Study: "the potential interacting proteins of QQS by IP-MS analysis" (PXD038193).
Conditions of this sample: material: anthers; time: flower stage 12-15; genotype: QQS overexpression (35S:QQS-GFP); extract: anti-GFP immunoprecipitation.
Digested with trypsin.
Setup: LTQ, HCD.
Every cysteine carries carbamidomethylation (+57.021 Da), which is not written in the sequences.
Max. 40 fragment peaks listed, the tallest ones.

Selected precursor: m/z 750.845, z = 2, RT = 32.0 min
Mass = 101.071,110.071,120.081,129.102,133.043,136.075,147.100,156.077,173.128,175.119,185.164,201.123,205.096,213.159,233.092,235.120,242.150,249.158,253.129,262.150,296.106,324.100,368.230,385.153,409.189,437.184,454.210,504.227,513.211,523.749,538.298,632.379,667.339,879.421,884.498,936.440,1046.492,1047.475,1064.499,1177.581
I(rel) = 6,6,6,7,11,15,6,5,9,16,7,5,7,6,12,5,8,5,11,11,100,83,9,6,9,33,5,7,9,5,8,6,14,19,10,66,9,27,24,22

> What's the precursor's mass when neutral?
(m/z − 1.00728) × 2 = 1499.675 Da.

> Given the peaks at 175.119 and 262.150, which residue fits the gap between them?
Measured gap 87.031 versus residue mass 87.032: a match to serine (S).

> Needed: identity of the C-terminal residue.
That is arginine (R).

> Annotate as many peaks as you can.
101.07 -> imm. Q, 133.04 -> a1, 136.08 -> imm. Y, 173.13 -> LS-CO internal, 175.12 -> y1, 201.12 -> LS internal, 242.15 -> IQ internal, 262.15 -> y2, 296.11 -> a2, 324.10 -> b2, 409.19 -> a3, 437.18 -> b3, 523.75 -> y9-H2O²⁺, 538.30 -> y4, 667.34 -> y5, 879.42 -> y7, 936.44 -> y8, 1046.49 -> y9-H2O, 1047.48 -> y9-NH3, 1064.50 -> y9, 1177.58 -> y10

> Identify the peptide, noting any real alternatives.
1) CYIQGPDEYLSR: 99%

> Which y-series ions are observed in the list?
y1, y2, y4, y5, y7, y8, y9 and y10.

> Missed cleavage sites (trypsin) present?
No site was missed.

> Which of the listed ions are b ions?
b2 and b3.